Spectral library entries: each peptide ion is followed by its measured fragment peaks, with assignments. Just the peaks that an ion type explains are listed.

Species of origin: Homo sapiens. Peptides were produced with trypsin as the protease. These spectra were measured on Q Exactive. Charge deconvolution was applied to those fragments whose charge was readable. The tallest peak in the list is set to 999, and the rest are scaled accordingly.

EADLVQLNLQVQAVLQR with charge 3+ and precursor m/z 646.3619
(298.105 : 51) "b3-H2O"
(303.175 : 55) "y2"
(316.112 : 170) "b3"
(349.208 : 57) "y6-NH3++"
(356.192 : 123) "QLN internal"
(399.226 : 145) "ADLV internal"
(411.188 : 107) "b4-H2O"
(416.259 : 297) "y3"
(429.196 : 226) "b4"
(455.258 : 63) "VQLN internal"
(500.272 : 90) "a5"
(510.251 : 234) "b5-H2O"
(515.329 : 279) "y4"
(528.267 : 230) "b5"
(586.366 : 999) "y5"
(656.324 : 125) "b6"
(697.404 : 123) "y6-NH3"
(714.425 : 971) "y6"
(752.380 : 45) "b7-NH3"
(769.409 : 113) "b7"
(796.464 : 67) "y7-NH3"
(813.494 : 681) "y7"
(883.449 : 121) "b8"
(924.514 : 55) "y8-NH3"
(941.553 : 255) "y8"
(996.524 : 52) "b9"
(1054.632 : 45) "y9"
Estimated probability: 99%

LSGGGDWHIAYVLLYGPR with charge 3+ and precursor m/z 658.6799
(324.144 : 46) "WH internal"
(329.193 : 73) "y3"
(475.233 : 35) "y4-NH3"
(492.257 : 229) "y4"
(579.274 : 67) "b11++"
(605.340 : 257) "y5"
(718.426 : 269) "y6"
(782.359 : 61) "a8"
(810.352 : 133) "b8"
(980.556 : 102) "y8"
(1051.592 : 123) "y9"
(1164.677 : 27) "y10"
(1301.734 : 138) "y11"
(1487.817 : 74) "y12"
(1716.888 : 99) "y15"
(1773.908 : 746) "y16"
(1843.929 : 52) "y17-NH3"
(1860.940 : 999) "y17"
Estimated probability: 99%

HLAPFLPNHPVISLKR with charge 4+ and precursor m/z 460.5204
(251.150 : 48) "b2"
(304.172 : 73) "b3-H2O"
(322.185 : 272) "b3"
(349.164 : 192) "PNH internal"
(358.213 : 38) "PFL internal"
(503.327 : 167) "y4"
(566.309 : 554) "b5"
(616.416 : 180) "y5"
(679.395 : 58) "b6"
(715.468 : 52) "y6"
(795.512 : 81) "y7-NH3"
(812.536 : 999) "y7"
(949.593 : 66) "y8"
Estimated probability: 99%